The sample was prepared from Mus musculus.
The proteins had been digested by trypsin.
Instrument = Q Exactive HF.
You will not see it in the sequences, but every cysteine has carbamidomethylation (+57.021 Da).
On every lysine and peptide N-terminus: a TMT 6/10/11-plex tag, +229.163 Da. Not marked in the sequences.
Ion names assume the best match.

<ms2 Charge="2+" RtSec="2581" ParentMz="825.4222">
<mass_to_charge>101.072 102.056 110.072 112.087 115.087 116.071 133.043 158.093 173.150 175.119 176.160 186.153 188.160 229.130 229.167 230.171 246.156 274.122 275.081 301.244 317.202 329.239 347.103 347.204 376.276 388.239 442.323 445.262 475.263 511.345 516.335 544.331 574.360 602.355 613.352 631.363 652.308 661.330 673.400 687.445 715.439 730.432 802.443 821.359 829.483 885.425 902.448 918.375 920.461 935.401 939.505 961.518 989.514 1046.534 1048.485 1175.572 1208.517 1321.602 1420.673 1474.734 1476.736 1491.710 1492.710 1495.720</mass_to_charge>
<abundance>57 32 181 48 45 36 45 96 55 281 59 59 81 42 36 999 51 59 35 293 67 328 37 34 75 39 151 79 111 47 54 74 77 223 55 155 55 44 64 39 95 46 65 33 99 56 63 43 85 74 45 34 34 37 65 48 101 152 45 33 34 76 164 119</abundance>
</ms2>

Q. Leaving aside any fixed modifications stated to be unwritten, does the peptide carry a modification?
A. None to report.

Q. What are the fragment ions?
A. 175.119 is y1 | 246.156 is y2 | 347.204 is y3 | 475.263 is y4 | 661.330 is y6 | 821.359 is y7 | 935.401 is y8 | 1048.485 is y9 | 1208.517 is y10 | 1321.602 is y11 | 329.239 is b1 | 442.323 is b2 | 602.355 is b3 | 715.439 is b4 | 829.483 is b5 | 989.514 is b6 | 1046.534 is b7 | 1175.572 is b8 | 158.093 is y1-17 | 229.130 is y2-17 | 918.375 is y8-17 | 301.244 is a1 | 574.360 is a3 | 687.445 is a4 | 961.518 is a6 | 274.122 is int(LC) | 275.081 is int(NC) | 347.103 is int(CGE) | 101.072 is imm Q | 102.056 is imm E | 112.087 is imm R-17 | 133.043 is imm C(cam) | 230.171 is intact tag

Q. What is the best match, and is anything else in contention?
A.
1. VLCLNCGEQTAR (99%)

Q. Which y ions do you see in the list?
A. y1, y2, y3, y4, y6, y7, y8, y9, y10 and y11.

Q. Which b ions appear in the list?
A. b1, b2, b3, b4, b5, b6, b7 and b8.